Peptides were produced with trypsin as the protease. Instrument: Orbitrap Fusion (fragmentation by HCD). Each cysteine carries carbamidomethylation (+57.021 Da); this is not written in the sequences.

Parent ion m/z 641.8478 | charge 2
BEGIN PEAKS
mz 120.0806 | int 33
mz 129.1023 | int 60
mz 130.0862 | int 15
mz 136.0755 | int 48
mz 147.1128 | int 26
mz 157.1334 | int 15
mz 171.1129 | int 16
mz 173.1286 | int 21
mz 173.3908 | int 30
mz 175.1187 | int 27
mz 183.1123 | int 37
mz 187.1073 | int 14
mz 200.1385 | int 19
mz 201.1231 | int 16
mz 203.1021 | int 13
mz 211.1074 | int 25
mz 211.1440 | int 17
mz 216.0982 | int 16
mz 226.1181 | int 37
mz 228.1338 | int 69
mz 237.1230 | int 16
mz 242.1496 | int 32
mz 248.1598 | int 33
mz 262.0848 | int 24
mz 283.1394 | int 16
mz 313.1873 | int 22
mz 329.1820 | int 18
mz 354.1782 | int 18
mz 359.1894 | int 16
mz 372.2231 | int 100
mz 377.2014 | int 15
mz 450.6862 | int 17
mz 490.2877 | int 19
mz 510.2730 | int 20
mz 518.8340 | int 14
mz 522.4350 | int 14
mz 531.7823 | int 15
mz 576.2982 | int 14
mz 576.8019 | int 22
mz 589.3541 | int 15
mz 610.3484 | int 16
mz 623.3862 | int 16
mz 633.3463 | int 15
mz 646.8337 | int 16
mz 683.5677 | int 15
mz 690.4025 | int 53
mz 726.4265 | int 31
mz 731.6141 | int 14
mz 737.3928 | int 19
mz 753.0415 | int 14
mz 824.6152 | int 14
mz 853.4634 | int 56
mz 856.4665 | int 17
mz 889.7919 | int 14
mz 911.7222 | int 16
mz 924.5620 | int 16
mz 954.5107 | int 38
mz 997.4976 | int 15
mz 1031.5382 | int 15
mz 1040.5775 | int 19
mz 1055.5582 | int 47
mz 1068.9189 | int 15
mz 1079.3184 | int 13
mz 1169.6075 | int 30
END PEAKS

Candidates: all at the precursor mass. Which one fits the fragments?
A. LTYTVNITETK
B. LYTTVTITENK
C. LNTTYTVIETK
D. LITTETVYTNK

Answer: C, LNTTYTVIETK.

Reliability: very strong
Annotation: 129.1023 y(1)-H2O+, 130.0862 y(1)-NH3+, 136.0755 imm Y, 147.1128 y(1)+, 200.1385 a(2)+, 211.1074 b(2)-NH3+, 228.1338 b(2)+, 248.1598 y(2)+, 329.1820 b(3)+, 359.1894 y(3)-H2O+, 377.2014 y(3)+, 490.2877 y(4)+, 576.2982 y(10)-H2O++, 589.3541 y(5)+, 690.4025 y(6)+, 853.4634 y(7)+, 954.5107 y(8)+, 1055.5582 y(9)+, 1169.6075 y(10)+